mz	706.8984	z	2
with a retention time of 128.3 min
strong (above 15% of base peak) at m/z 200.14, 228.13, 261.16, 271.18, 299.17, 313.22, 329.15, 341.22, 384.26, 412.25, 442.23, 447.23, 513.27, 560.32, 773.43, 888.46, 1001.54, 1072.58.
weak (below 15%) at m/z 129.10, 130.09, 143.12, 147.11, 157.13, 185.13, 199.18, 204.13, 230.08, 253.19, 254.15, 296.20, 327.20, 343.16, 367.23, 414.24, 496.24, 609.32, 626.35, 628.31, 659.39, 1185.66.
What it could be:
1) GGIIAIDNVLWGGK, 0.99
Elemental formula: C65H105N17O18
Calculated monoisotopic mass: 1411.7823 Da
Error: -0.1 ppm
Backbone bonds with an ion: 11 of 13
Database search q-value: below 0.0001
Neutral mass: 1411.782 Da
Order taken from the database: G1-I3
Annotated peaks: 129.10: y1-H2O | 130.09: y1-NH3 | 147.11: y1 | 157.13: internal-IA-CO | 185.13: internal-IA | 200.14: a3 | 204.13: y2 | 228.13: b3 | 230.08: internal-DN | 261.16: y3 | 313.22: a4 | 327.20: internal-NVL | 329.15: internal-DNV | 341.22: b4 | 343.16: internal-IDN | 384.26: a5 | 412.25: b5 | 442.23: internal-IDNV | 447.23: y4 | 560.32: y5 | 659.39: y6 | 773.43: y7 | 888.46: y8 | 1001.54: y9 | 1072.58: y10 | 1185.66: y11

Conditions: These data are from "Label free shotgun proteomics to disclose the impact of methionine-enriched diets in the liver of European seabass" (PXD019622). Source organism: Dicentrarchus labrax. Conditions of this sample: material: liver; time: 85 days of feeding. The proteins were cleaved with trypsin. Data were collected on Q Exactive.